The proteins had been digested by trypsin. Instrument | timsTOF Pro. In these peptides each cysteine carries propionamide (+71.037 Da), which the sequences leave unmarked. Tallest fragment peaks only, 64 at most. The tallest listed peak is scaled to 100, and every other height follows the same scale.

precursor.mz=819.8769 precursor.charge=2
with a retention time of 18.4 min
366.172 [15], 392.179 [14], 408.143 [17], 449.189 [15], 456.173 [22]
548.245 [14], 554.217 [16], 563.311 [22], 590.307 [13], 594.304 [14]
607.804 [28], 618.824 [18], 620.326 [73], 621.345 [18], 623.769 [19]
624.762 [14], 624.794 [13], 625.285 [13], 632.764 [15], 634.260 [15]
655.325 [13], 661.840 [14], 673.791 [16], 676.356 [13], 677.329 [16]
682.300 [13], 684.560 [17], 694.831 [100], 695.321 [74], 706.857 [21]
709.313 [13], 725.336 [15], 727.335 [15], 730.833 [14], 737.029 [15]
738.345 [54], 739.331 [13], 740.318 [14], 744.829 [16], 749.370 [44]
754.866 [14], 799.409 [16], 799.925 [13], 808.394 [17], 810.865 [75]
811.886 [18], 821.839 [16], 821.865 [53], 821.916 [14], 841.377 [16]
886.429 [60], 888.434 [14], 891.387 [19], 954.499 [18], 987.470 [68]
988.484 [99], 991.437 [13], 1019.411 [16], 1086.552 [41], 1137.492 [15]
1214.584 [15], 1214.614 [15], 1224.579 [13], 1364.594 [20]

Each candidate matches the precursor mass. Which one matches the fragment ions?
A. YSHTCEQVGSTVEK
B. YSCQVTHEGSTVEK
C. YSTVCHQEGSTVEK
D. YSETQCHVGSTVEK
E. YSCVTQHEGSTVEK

Answer B: YSCQVTHEGSTVEK.

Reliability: 99%
Explained peaks: y12++ = 694.831, parent-H2O++ = 810.865, y6+ = 620.326, y9+ = 987.470, y8+ = 886.429, y13++ = 738.345, y7+ = 749.370, y10+ = 1086.552, y11++ = 607.804, y5+ = 563.311, b11-H2O++ = 623.769, b12-NH3++ = 673.791, b8+ = 1019.411, y11+ = 1214.614, b5-H2O+ = 634.260, b11++ = 632.764, a8+ = 991.437, b12++ = 682.300